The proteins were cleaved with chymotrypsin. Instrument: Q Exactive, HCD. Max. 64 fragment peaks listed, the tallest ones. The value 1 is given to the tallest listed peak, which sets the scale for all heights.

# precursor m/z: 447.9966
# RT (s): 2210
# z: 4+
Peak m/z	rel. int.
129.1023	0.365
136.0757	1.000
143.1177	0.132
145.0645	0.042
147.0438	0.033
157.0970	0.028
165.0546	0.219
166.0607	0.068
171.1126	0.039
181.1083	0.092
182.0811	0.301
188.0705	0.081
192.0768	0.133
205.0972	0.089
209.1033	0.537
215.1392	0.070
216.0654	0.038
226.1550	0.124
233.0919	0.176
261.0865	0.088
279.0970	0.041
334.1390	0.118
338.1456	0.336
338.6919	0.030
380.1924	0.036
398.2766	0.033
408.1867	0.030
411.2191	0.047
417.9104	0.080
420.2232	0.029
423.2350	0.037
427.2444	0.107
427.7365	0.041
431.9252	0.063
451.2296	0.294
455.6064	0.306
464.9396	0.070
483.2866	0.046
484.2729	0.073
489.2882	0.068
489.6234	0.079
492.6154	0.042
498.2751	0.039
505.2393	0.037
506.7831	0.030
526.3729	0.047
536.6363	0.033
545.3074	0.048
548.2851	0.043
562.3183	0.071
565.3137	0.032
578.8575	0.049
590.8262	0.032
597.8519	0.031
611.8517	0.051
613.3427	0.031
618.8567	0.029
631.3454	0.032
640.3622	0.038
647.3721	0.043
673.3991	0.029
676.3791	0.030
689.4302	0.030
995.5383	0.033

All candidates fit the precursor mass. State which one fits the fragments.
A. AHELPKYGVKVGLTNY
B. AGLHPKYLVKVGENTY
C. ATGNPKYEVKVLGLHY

Result: A, AHELPKYGVKVGLTNY.

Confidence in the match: confident, 99%
Identified fragments: y1 = 182.0811, b2 = 209.1033, b3 = 338.1456, b4 = 451.2296, b5 = 548.2851, b6 = 676.3791, b6(2+) = 338.6919, b7(2+) = 420.2232, b9 = 995.5383, b9(2+) = 498.2751, b10(2+) = 562.3183, b11(2+) = 611.8517, b12(2+) = 640.3622, b12(3+) = 427.2444, b13(3+) = 464.9396, b15(3+) = 536.6363, y2-17 = 279.0970, b7-18(2+) = 411.2191, a2 = 181.1083, a4 = 423.2350, internal-GV-28 = 129.1023, internal-GL-28 = 143.1177, internal-GV = 157.0970, internal-GL = 171.1126, internal-LT = 215.1392, internal-PK = 226.1550, internal-HEL = 380.1924, internal-KVGL = 398.2766, internal-PKYGV = 545.3074, imm. Y = 136.0757